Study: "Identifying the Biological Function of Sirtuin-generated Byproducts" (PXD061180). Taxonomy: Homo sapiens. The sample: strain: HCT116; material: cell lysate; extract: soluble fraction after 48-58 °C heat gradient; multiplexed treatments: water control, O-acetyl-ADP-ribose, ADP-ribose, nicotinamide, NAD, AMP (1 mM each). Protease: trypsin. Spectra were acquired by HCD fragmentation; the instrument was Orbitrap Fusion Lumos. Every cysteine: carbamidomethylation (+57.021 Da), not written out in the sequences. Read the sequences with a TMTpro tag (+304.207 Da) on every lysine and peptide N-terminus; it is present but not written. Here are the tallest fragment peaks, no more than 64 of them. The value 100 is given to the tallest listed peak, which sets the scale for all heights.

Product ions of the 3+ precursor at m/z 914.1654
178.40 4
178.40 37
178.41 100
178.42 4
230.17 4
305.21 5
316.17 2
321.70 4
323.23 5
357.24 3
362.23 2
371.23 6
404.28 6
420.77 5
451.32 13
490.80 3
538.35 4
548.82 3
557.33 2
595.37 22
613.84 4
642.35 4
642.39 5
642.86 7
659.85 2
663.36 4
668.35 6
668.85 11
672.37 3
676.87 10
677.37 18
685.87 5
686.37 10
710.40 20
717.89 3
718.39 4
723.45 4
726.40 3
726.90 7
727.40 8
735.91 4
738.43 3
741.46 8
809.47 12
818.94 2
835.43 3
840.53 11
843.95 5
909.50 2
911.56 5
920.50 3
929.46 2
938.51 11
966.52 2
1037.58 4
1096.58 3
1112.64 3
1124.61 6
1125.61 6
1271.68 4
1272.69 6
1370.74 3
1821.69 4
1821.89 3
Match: VHTVVASNNGSVFSVEVDGSK
How sure: firm
Close rivals: nothing close
Error: +2.0 ppm | Share of listed intensity explained: 44% | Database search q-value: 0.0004 | Protein: Propionyl-CoA carboxylase alpha chain, mitochondrial (PCCA, P05165) | Protein positions: 569-589 | Organism: Homo sapiens
Interpreted peaks: 451.32 y1 +K | 538.35 y2 +S | 595.37 y3 +G | 710.40 y4 +D | 809.47 y5 +V | 938.51 y6 +E | 1037.58 y7 +V | 1124.61 y8 +S | 1271.68 y9 +F | 404.28 b1 +V | 642.39 b3 +HT | 321.70 b3(2+) | 741.46 b4 +V | 371.23 b4(2+) | 840.53 b5 +V | 420.77 b5(2+) | 911.56 b6 +A | 1112.64 b8 +SN | 613.84 b9(2+) +N | 642.35 b10(2+) +G | 1370.74 b11 +S | 685.87 b11(2+) | 920.50 y6-18 | 723.45 b4-18 | 362.23 b4-18(2+) | 490.80 b7-18(2+) | 676.87 b11-18(2+) | 726.40 b12-18(2+) | 843.95 b14-17(2+) | 305.21 whole tag | 1125.61 y8 isotope | 1272.69 y9 isotope